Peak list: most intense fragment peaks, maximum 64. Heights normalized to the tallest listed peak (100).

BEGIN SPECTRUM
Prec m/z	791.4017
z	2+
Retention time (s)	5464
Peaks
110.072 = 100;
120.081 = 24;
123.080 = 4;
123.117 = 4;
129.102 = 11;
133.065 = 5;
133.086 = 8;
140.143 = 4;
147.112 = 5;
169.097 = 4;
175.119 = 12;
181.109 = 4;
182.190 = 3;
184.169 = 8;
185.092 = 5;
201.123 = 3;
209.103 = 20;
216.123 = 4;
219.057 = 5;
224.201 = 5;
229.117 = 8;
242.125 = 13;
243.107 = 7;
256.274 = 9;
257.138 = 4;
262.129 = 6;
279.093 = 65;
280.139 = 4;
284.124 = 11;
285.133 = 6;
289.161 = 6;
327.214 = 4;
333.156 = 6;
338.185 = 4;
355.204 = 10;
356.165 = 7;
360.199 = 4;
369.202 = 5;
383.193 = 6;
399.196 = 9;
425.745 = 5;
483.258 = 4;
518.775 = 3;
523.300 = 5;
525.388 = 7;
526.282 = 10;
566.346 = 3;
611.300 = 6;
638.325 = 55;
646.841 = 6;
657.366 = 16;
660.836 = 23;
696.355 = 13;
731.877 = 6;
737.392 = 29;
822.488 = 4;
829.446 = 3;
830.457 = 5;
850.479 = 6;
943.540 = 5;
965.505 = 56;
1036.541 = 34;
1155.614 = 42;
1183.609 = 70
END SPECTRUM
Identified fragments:
399.196  y4
242.125  b2
355.204  b3
523.300  b5
638.325  b6
737.392  b7
369.202  b7++
850.479  b8
425.745  b8++
965.505  b9
483.258  b9++
1036.541  b10
518.775  b10++
1183.609  b11
660.836  b12++
696.355  b13++
731.877  b14++
338.185  b3-NH3
360.199  b7-H2O++
327.214  a3
822.488  a8
1155.614  a11
169.097  internal PA
181.109  internal HA-CO
201.123  internal ID-CO
209.103  internal HA
229.117  internal ID
257.138  internal FH-CO
280.139  internal HAA
284.124  internal PAD
285.133  internal FH
383.193  internal PADV
611.300  internal PADVID
110.072  Imm-H
120.081  Imm-F
Leading candidate: [+27.9949]-GRIPADVIDAFHAAT (likely)
Neutral mass: 1580.789 Da

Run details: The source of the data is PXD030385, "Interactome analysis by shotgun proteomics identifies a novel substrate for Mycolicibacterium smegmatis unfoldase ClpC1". Sample source (organism): Mycolicibacterium smegmatis MC2 155. Sample details: strain: MC2155; treatment: anti-FLAG co-immunoprecipitation. The protein sample was treated with trypsin for digestion. The mass spectrometer used for acquisition was Q Exactive.